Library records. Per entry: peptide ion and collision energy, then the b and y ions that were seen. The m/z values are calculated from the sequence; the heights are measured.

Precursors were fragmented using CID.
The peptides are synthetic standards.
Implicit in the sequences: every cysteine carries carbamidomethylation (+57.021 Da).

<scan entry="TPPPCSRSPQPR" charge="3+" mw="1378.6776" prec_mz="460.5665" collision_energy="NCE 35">
<data>
  <p mz="175.1190" I="1" annotation="y1"/>
  <p mz="199.1077" I="8" annotation="b2"/>
  <p mz="249.1452" I="1" annotation="y4++"/>
  <p mz="272.1717" I="1" annotation="y2"/>
  <p mz="296.1605" I="1" annotation="b3"/>
  <p mz="370.7117" I="1" annotation="y6++"/>
  <p mz="398.6922" I="1" annotation="b7++"/>
  <p mz="400.2303" I="1" annotation="y3"/>
  <p mz="414.2278" I="1" annotation="y7++"/>
  <p mz="442.2082" I="4" annotation="b8++"/>
  <p mz="490.7346" I="1" annotation="b9++"/>
  <p mz="494.2431" I="1" annotation="y8++"/>
  <p mz="497.2831" I="2" annotation="y4"/>
  <p mz="542.7695" I="15" annotation="y9++"/>
  <p mz="553.2439" I="1" annotation="b5"/>
  <p mz="584.3151" I="1" annotation="y5"/>
  <p mz="591.2958" I="100" annotation="y10++"/>
  <p mz="603.2902" I="1" annotation="b11++"/>
  <p mz="639.8222" I="4" annotation="y11++"/>
  <p mz="640.2759" I="4" annotation="b6"/>
  <p mz="740.4162" I="1" annotation="y6"/>
  <p mz="883.4091" I="1" annotation="b8"/>
  <p mz="987.4789" I="1" annotation="y8"/>
  <p mz="1108.5204" I="1" annotation="b10"/>
</data>
</scan>

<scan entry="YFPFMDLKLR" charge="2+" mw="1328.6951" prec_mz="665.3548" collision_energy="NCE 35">
<data>
  <p mz="288.2030" I="1" annotation="y2"/>
  <p mz="311.1390" I="3" annotation="b2"/>
  <p mz="388.2284" I="1" annotation="y6++"/>
  <p mz="408.1918" I="1" annotation="b3"/>
  <p mz="416.2980" I="1" annotation="y3"/>
  <p mz="461.7626" I="1" annotation="y7++"/>
  <p mz="510.2890" I="100" annotation="y8++"/>
  <p mz="521.7570" I="1" annotation="b8++"/>
  <p mz="529.3820" I="4" annotation="y4"/>
  <p mz="555.2602" I="1" annotation="b4"/>
  <p mz="583.8232" I="5" annotation="y9++"/>
  <p mz="644.4090" I="3" annotation="y5"/>
  <p mz="686.3007" I="1" annotation="b5"/>
  <p mz="775.4495" I="5" annotation="y6"/>
  <p mz="801.3276" I="1" annotation="b6"/>
  <p mz="914.4117" I="1" annotation="b7"/>
  <p mz="922.5179" I="3" annotation="y7"/>
  <p mz="1019.5707" I="21" annotation="y8"/>
  <p mz="1042.5066" I="1" annotation="b8"/>
  <p mz="1155.5907" I="1" annotation="b9"/>
  <p mz="1166.6390" I="1" annotation="y9"/>
</data>
</scan>

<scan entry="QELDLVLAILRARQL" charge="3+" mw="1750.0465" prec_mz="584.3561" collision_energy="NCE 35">
<data>
  <p mz="244.1530" I="1" annotation="y4++"/>
  <p mz="258.1085" I="4" annotation="b2"/>
  <p mz="260.1605" I="1" annotation="y2"/>
  <p mz="322.2036" I="3" annotation="y5++"/>
  <p mz="371.1925" I="3" annotation="b3"/>
  <p mz="378.7456" I="5" annotation="y6++"/>
  <p mz="416.2616" I="1" annotation="y3"/>
  <p mz="435.2876" I="13" annotation="y7++"/>
  <p mz="470.8062" I="61" annotation="y8++"/>
  <p mz="486.2195" I="4" annotation="b4"/>
  <p mz="487.2987" I="5" annotation="y4"/>
  <p mz="527.3482" I="100" annotation="y9++"/>
  <p mz="576.8824" I="48" annotation="y10++"/>
  <p mz="599.3035" I="1" annotation="b5"/>
  <p mz="633.4244" I="49" annotation="y11++"/>
  <p mz="643.3998" I="1" annotation="y5"/>
  <p mz="690.9379" I="47" annotation="y12++"/>
  <p mz="698.3719" I="1" annotation="b6"/>
  <p mz="746.4539" I="2" annotation="b13++"/>
  <p mz="747.4799" I="76" annotation="y13++"/>
  <p mz="756.4839" I="1" annotation="y6"/>
  <p mz="810.4832" I="7" annotation="b14++"/>
  <p mz="811.4560" I="50" annotation="b7"/>
  <p mz="869.5679" I="1" annotation="y7"/>
  <p mz="882.4931" I="1" annotation="b8"/>
  <p mz="940.6050" I="7" annotation="y8"/>
  <p mz="995.5771" I="1" annotation="b9"/>
  <p mz="1053.6891" I="2" annotation="y9"/>
</data>
</scan>

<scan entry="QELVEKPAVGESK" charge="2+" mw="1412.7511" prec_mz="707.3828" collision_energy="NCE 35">
<data>
  <p mz="234.1448" I="23" annotation="y2"/>
  <p mz="258.1085" I="22" annotation="b2"/>
  <p mz="344.1872" I="1" annotation="y7++"/>
  <p mz="363.1874" I="4" annotation="y3"/>
  <p mz="364.2029" I="1" annotation="b6++"/>
  <p mz="371.1925" I="30" annotation="b3"/>
  <p mz="408.2347" I="4" annotation="y8++"/>
  <p mz="420.2089" I="34" annotation="y4"/>
  <p mz="448.2478" I="38" annotation="b8++"/>
  <p mz="470.2609" I="11" annotation="b4"/>
  <p mz="497.7820" I="3" annotation="b9++"/>
  <p mz="519.2773" I="12" annotation="y5"/>
  <p mz="522.2902" I="6" annotation="y10++"/>
  <p mz="526.2928" I="5" annotation="b10++"/>
  <p mz="578.8323" I="69" annotation="y11++"/>
  <p mz="590.3144" I="14" annotation="y6"/>
  <p mz="599.3035" I="14" annotation="b5"/>
  <p mz="643.3535" I="63" annotation="y12++"/>
  <p mz="687.3672" I="100" annotation="y7"/>
  <p mz="727.3985" I="4" annotation="b6"/>
  <p mz="815.4622" I="48" annotation="y8"/>
  <p mz="895.4883" I="9" annotation="b8"/>
  <p mz="944.5048" I="71" annotation="y9"/>
  <p mz="994.5568" I="7" annotation="b9"/>
  <p mz="1043.5731" I="66" annotation="y10"/>
  <p mz="1051.5782" I="1" annotation="b10"/>
  <p mz="1156.6572" I="22" annotation="y11"/>
  <p mz="1180.6208" I="18" annotation="b11"/>
  <p mz="1267.6528" I="4" annotation="b12"/>
  <p mz="1285.6998" I="4" annotation="y12"/>
</data>
</scan>

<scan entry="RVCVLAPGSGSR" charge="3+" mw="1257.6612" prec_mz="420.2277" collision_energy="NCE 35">
<data>
  <p mz="128.5920" I="1" annotation="b2++"/>
  <p mz="131.5791" I="1" annotation="y2++"/>
  <p mz="160.0899" I="1" annotation="y3++"/>
  <p mz="175.1190" I="1" annotation="y1"/>
  <p mz="203.6059" I="1" annotation="y4++"/>
  <p mz="208.6074" I="1" annotation="b3++"/>
  <p mz="232.1166" I="1" annotation="y5++"/>
  <p mz="256.1768" I="1" annotation="b2"/>
  <p mz="258.1416" I="1" annotation="b4++"/>
  <p mz="262.1510" I="1" annotation="y2"/>
  <p mz="280.6430" I="100" annotation="y6++"/>
  <p mz="314.6836" I="16" annotation="b5++"/>
  <p mz="316.1616" I="17" annotation="y7++"/>
  <p mz="319.1725" I="2" annotation="y3"/>
  <p mz="350.2021" I="57" annotation="b6++"/>
  <p mz="372.7036" I="1" annotation="y8++"/>
  <p mz="398.7285" I="3" annotation="b7++"/>
  <p mz="406.2045" I="3" annotation="y4"/>
  <p mz="416.2075" I="1" annotation="b3"/>
  <p mz="427.2393" I="1" annotation="b8++"/>
  <p mz="463.2259" I="4" annotation="y5"/>
  <p mz="470.7553" I="4" annotation="b9++"/>
  <p mz="499.2660" I="1" annotation="b10++"/>
  <p mz="502.2531" I="1" annotation="y10++"/>
  <p mz="515.2759" I="6" annotation="b4"/>
  <p mz="551.7873" I="1" annotation="y11++"/>
  <p mz="560.2787" I="38" annotation="y6"/>
  <p mz="628.3599" I="14" annotation="b5"/>
  <p mz="631.3158" I="5" annotation="y7"/>
  <p mz="699.3970" I="38" annotation="b6"/>
  <p mz="744.3999" I="1" annotation="y8"/>
  <p mz="796.4498" I="1" annotation="b7"/>
  <p mz="853.4713" I="1" annotation="b8"/>
</data>
</scan>

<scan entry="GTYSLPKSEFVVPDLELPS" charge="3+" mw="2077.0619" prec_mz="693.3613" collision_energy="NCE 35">
<data>
  <p mz="203.1026" I="13" annotation="y2"/>
  <p mz="316.1867" I="7" annotation="y3"/>
  <p mz="322.1397" I="1" annotation="b3"/>
  <p mz="374.2054" I="1" annotation="b7++"/>
  <p mz="409.1718" I="2" annotation="b4"/>
  <p mz="445.2293" I="2" annotation="y4"/>
  <p mz="482.2427" I="5" annotation="b9++"/>
  <p mz="522.2559" I="5" annotation="b5"/>
  <p mz="555.7769" I="6" annotation="b10++"/>
  <p mz="605.3112" I="32" annotation="b11++"/>
  <p mz="619.3086" I="6" annotation="b6"/>
  <p mz="654.8453" I="79" annotation="b12++"/>
  <p mz="703.3718" I="1" annotation="b13++"/>
  <p mz="730.3876" I="2" annotation="y13++"/>
  <p mz="747.4036" I="2" annotation="b7"/>
  <p mz="760.8852" I="2" annotation="b14++"/>
  <p mz="770.3931" I="48" annotation="y7"/>
  <p mz="778.9139" I="7" annotation="y14++"/>
  <p mz="817.4272" I="3" annotation="b15++"/>
  <p mz="834.4356" I="3" annotation="b8"/>
  <p mz="835.4560" I="3" annotation="y15++"/>
  <p mz="869.4615" I="10" annotation="y8"/>
  <p mz="881.9485" I="17" annotation="b16++"/>
  <p mz="938.4905" I="100" annotation="b17++"/>
  <p mz="960.5037" I="5" annotation="y17++"/>
  <p mz="963.4782" I="1" annotation="b9"/>
  <p mz="968.5299" I="3" annotation="y9"/>
  <p mz="987.0170" I="4" annotation="b18++"/>
  <p mz="1011.0275" I="5" annotation="y18++"/>
  <p mz="1110.5466" I="3" annotation="b10"/>
  <p mz="1115.5983" I="1" annotation="y10"/>
  <p mz="1209.6150" I="5" annotation="b11"/>
  <p mz="1244.6409" I="1" annotation="y11"/>
  <p mz="1308.6835" I="7" annotation="b12"/>
  <p mz="1520.7632" I="1" annotation="b14"/>
  <p mz="1633.8472" I="1" annotation="b15"/>
</data>
</scan>

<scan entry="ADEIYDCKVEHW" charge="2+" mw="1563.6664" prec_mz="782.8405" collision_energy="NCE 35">
<data>
  <p mz="316.1139" I="17" annotation="b3"/>
  <p mz="342.1561" I="13" annotation="y2"/>
  <p mz="429.7000" I="14" annotation="y6++"/>
  <p mz="471.1987" I="5" annotation="y3"/>
  <p mz="487.2134" I="1" annotation="y7++"/>
  <p mz="498.2106" I="1" annotation="b8++"/>
  <p mz="547.7448" I="3" annotation="b9++"/>
  <p mz="568.7451" I="14" annotation="y8++"/>
  <p mz="570.2671" I="11" annotation="y4"/>
  <p mz="592.2613" I="4" annotation="b5"/>
  <p mz="612.2661" I="1" annotation="b10++"/>
  <p mz="680.7955" I="100" annotation="b11++"/>
  <p mz="689.8085" I="56" annotation="y10++"/>
  <p mz="698.3621" I="8" annotation="y5"/>
  <p mz="707.2883" I="8" annotation="b6"/>
  <p mz="747.3219" I="3" annotation="y11++"/>
  <p mz="858.3927" I="39" annotation="y6"/>
  <p mz="867.3189" I="4" annotation="b7"/>
  <p mz="973.4196" I="42" annotation="y7"/>
  <p mz="995.4139" I="5" annotation="b8"/>
  <p mz="1094.4823" I="14" annotation="b9"/>
  <p mz="1136.4829" I="71" annotation="y8"/>
  <p mz="1223.5249" I="32" annotation="b10"/>
  <p mz="1249.5670" I="6" annotation="y9"/>
  <p mz="1360.5837" I="6" annotation="b11"/>
  <p mz="1378.6096" I="2" annotation="y10"/>
  <p mz="1493.6366" I="1" annotation="y11"/>
</data>
</scan>

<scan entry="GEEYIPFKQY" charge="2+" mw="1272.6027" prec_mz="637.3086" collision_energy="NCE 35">
<data>
  <p mz="182.0812" I="1" annotation="y1"/>
  <p mz="187.0713" I="1" annotation="b2"/>
  <p mz="310.1397" I="3" annotation="y2"/>
  <p mz="316.1139" I="3" annotation="b3"/>
  <p mz="398.2236" I="1" annotation="y6++"/>
  <p mz="438.2347" I="5" annotation="y3"/>
  <p mz="479.1772" I="9" annotation="b4"/>
  <p mz="479.7553" I="1" annotation="y7++"/>
  <p mz="544.2766" I="2" annotation="y8++"/>
  <p mz="546.7717" I="10" annotation="b9++"/>
  <p mz="585.3031" I="2" annotation="y4"/>
  <p mz="592.2613" I="58" annotation="b5"/>
  <p mz="682.3559" I="100" annotation="y5"/>
  <p mz="689.3141" I="1" annotation="b6"/>
  <p mz="795.4399" I="7" annotation="y6"/>
  <p mz="836.3825" I="4" annotation="b7"/>
  <p mz="958.5033" I="3" annotation="y7"/>
  <p mz="964.4775" I="4" annotation="b8"/>
  <p mz="1087.5459" I="1" annotation="y8"/>
  <p mz="1092.5360" I="12" annotation="b9"/>
</data>
</scan>

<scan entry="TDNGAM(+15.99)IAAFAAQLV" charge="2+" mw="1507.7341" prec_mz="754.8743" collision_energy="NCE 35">
<data>
  <p mz="231.1703" I="16" annotation="y2"/>
  <p mz="331.1248" I="3" annotation="b3"/>
  <p mz="359.2289" I="21" annotation="y3"/>
  <p mz="388.1463" I="6" annotation="b4"/>
  <p mz="430.2660" I="18" annotation="y4"/>
  <p mz="459.1834" I="4" annotation="b5"/>
  <p mz="501.3031" I="39" annotation="y5"/>
  <p mz="606.2188" I="37" annotation="b6"/>
  <p mz="648.3715" I="100" annotation="y6"/>
  <p mz="719.3029" I="93" annotation="b7"/>
  <p mz="719.4086" I="93" annotation="y7"/>
  <p mz="790.3400" I="68" annotation="b8"/>
  <p mz="790.4457" I="68" annotation="y8"/>
  <p mz="861.3771" I="69" annotation="b9"/>
  <p mz="903.5298" I="11" annotation="y9"/>
  <p mz="1008.4455" I="47" annotation="b10"/>
  <p mz="1050.5652" I="10" annotation="y10"/>
  <p mz="1079.4827" I="25" annotation="b11"/>
  <p mz="1121.6023" I="2" annotation="y11"/>
  <p mz="1150.5198" I="48" annotation="b12"/>
  <p mz="1278.5784" I="89" annotation="b13"/>
  <p mz="1292.6667" I="3" annotation="y13"/>
</data>
</scan>

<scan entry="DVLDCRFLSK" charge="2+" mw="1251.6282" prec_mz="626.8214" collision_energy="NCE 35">
<data>
  <p mz="215.1026" I="19" annotation="b2"/>
  <p mz="234.1448" I="8" annotation="y2"/>
  <p mz="325.7029" I="1" annotation="y5++"/>
  <p mz="328.1867" I="6" annotation="b3"/>
  <p mz="347.2289" I="2" annotation="y3"/>
  <p mz="380.1763" I="1" annotation="b6++"/>
  <p mz="405.7182" I="84" annotation="y6++"/>
  <p mz="443.2137" I="21" annotation="b4"/>
  <p mz="453.7105" I="1" annotation="b7++"/>
  <p mz="463.2317" I="42" annotation="y7++"/>
  <p mz="494.2973" I="6" annotation="y4"/>
  <p mz="519.7737" I="62" annotation="y8++"/>
  <p mz="553.7686" I="3" annotation="b9++"/>
  <p mz="569.3079" I="31" annotation="y9++"/>
  <p mz="603.2443" I="6" annotation="b5"/>
  <p mz="650.3984" I="6" annotation="y5"/>
  <p mz="759.3454" I="5" annotation="b6"/>
  <p mz="810.4291" I="100" annotation="y6"/>
  <p mz="906.4138" I="4" annotation="b7"/>
  <p mz="925.4560" I="44" annotation="y7"/>
  <p mz="1019.4979" I="17" annotation="b8"/>
  <p mz="1038.5400" I="12" annotation="y8"/>
  <p mz="1106.5299" I="12" annotation="b9"/>
  <p mz="1137.6085" I="1" annotation="y9"/>
</data>
</scan>

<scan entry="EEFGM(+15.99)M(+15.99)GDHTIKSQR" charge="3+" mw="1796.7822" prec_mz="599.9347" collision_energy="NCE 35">
<data>
  <p mz="175.1190" I="2" annotation="y1"/>
  <p mz="259.0925" I="14" annotation="b2"/>
  <p mz="259.6559" I="3" annotation="y4++"/>
  <p mz="303.1775" I="1" annotation="y2"/>
  <p mz="316.1979" I="3" annotation="y5++"/>
  <p mz="366.7218" I="8" annotation="y6++"/>
  <p mz="390.2096" I="12" annotation="y3"/>
  <p mz="406.1609" I="2" annotation="b3"/>
  <p mz="435.2512" I="43" annotation="y7++"/>
  <p mz="492.7647" I="34" annotation="y8++"/>
  <p mz="518.3045" I="14" annotation="y4"/>
  <p mz="521.2755" I="49" annotation="y9++"/>
  <p mz="533.6838" I="3" annotation="b9++"/>
  <p mz="610.2177" I="1" annotation="b5"/>
  <p mz="631.3886" I="3" annotation="y5"/>
  <p mz="640.7498" I="4" annotation="b11++"/>
  <p mz="668.3109" I="21" annotation="y11++"/>
  <p mz="696.8215" I="70" annotation="y12++"/>
  <p mz="704.7972" I="2" annotation="b12++"/>
  <p mz="732.4363" I="3" annotation="y6"/>
  <p mz="770.3558" I="100" annotation="y13++"/>
  <p mz="812.3425" I="1" annotation="b14++"/>
  <p mz="814.2746" I="1" annotation="b7"/>
  <p mz="834.8771" I="3" annotation="y14++"/>
  <p mz="869.4952" I="2" annotation="y7"/>
  <p mz="929.3016" I="5" annotation="b8"/>
  <p mz="1066.3605" I="1" annotation="b9"/>
  <p mz="1280.4922" I="1" annotation="b11"/>
</data>
</scan>

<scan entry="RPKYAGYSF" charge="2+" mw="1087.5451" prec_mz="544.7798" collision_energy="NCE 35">
<data>
  <p mz="166.0863" I="13" annotation="y1"/>
  <p mz="253.1183" I="49" annotation="y2"/>
  <p mz="254.1611" I="62" annotation="b2"/>
  <p mz="273.1634" I="1" annotation="b4++"/>
  <p mz="337.1927" I="1" annotation="b6++"/>
  <p mz="382.2561" I="15" annotation="b3"/>
  <p mz="416.1816" I="5" annotation="y3"/>
  <p mz="418.7243" I="19" annotation="b7++"/>
  <p mz="462.2403" I="61" annotation="b8++"/>
  <p mz="473.2031" I="3" annotation="y4"/>
  <p mz="545.3195" I="1" annotation="b4"/>
  <p mz="616.3566" I="23" annotation="b5"/>
  <p mz="673.3780" I="18" annotation="b6"/>
  <p mz="707.3035" I="5" annotation="y6"/>
  <p mz="835.3985" I="33" annotation="y7"/>
  <p mz="836.4413" I="100" annotation="b7"/>
  <p mz="923.4734" I="11" annotation="b8"/>
  <p mz="932.4512" I="8" annotation="y8"/>
</data>
</scan>

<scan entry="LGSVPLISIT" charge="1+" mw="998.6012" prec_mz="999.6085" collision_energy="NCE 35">
<data>
  <p mz="320.1816" I="1" annotation="y3"/>
  <p mz="357.2133" I="1" annotation="b4"/>
  <p mz="433.2657" I="2" annotation="y4"/>
  <p mz="454.2660" I="1" annotation="b5"/>
  <p mz="546.3497" I="2" annotation="y5"/>
  <p mz="567.3501" I="7" annotation="b6"/>
  <p mz="643.4025" I="100" annotation="y6"/>
  <p mz="680.4341" I="17" annotation="b7"/>
  <p mz="742.4709" I="4" annotation="y7"/>
  <p mz="767.4662" I="7" annotation="b8"/>
  <p mz="829.5029" I="1" annotation="y8"/>
  <p mz="880.5502" I="19" annotation="b9"/>
  <p mz="886.5244" I="1" annotation="y9"/>
</data>
</scan>

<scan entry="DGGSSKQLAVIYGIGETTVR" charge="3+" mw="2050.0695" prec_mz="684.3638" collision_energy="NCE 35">
<data>
  <p mz="230.0771" I="1" annotation="b3"/>
  <p mz="274.1874" I="12" annotation="y2"/>
  <p mz="303.1663" I="1" annotation="y5++"/>
  <p mz="317.1092" I="1" annotation="b4"/>
  <p mz="375.2350" I="20" annotation="y3"/>
  <p mz="387.1931" I="1" annotation="b8++"/>
  <p mz="388.2191" I="1" annotation="y7++"/>
  <p mz="404.1412" I="1" annotation="b5"/>
  <p mz="416.7298" I="3" annotation="y8++"/>
  <p mz="422.7116" I="5" annotation="b9++"/>
  <p mz="472.2458" I="22" annotation="b10++"/>
  <p mz="476.2827" I="21" annotation="y4"/>
  <p mz="498.2614" I="14" annotation="y9++"/>
  <p mz="528.7878" I="57" annotation="b11++"/>
  <p mz="532.2361" I="3" annotation="b6"/>
  <p mz="554.8035" I="9" annotation="y10++"/>
  <p mz="604.3377" I="3" annotation="y11++"/>
  <p mz="605.3253" I="36" annotation="y5"/>
  <p mz="610.3195" I="58" annotation="b12++"/>
  <p mz="638.8303" I="100" annotation="b13++"/>
  <p mz="639.8563" I="16" annotation="y12++"/>
  <p mz="660.2947" I="3" annotation="b7"/>
  <p mz="662.3468" I="90" annotation="y6"/>
  <p mz="695.3723" I="28" annotation="b14++"/>
  <p mz="696.3983" I="5" annotation="y13++"/>
  <p mz="723.8830" I="54" annotation="b15++"/>
  <p mz="760.4276" I="2" annotation="y14++"/>
  <p mz="773.3788" I="5" annotation="b8"/>
  <p mz="775.4308" I="23" annotation="y7"/>
  <p mz="788.4043" I="20" annotation="b16++"/>
  <p mz="824.4750" I="3" annotation="y15++"/>
  <p mz="832.4523" I="52" annotation="y8"/>
  <p mz="838.9282" I="50" annotation="b17++"/>
  <p mz="844.4159" I="9" annotation="b9"/>
  <p mz="867.9911" I="5" annotation="y16++"/>
  <p mz="889.4520" I="40" annotation="b18++"/>
  <p mz="911.5071" I="5" annotation="y17++"/>
  <p mz="938.9862" I="15" annotation="b19++"/>
  <p mz="940.0178" I="6" annotation="y18++"/>
  <p mz="943.4843" I="27" annotation="b10"/>
  <p mz="968.5286" I="1" annotation="y19++"/>
  <p mz="995.5156" I="18" annotation="y9"/>
  <p mz="1056.5684" I="17" annotation="b11"/>
  <p mz="1108.5997" I="3" annotation="y10"/>
  <p mz="1207.6681" I="1" annotation="y11"/>
  <p mz="1219.6317" I="2" annotation="b12"/>
  <p mz="1276.6532" I="3" annotation="b13"/>
  <p mz="1278.7052" I="1" annotation="y12"/>
  <p mz="1389.7373" I="1" annotation="b14"/>
  <p mz="1446.7587" I="1" annotation="b15"/>
</data>
</scan>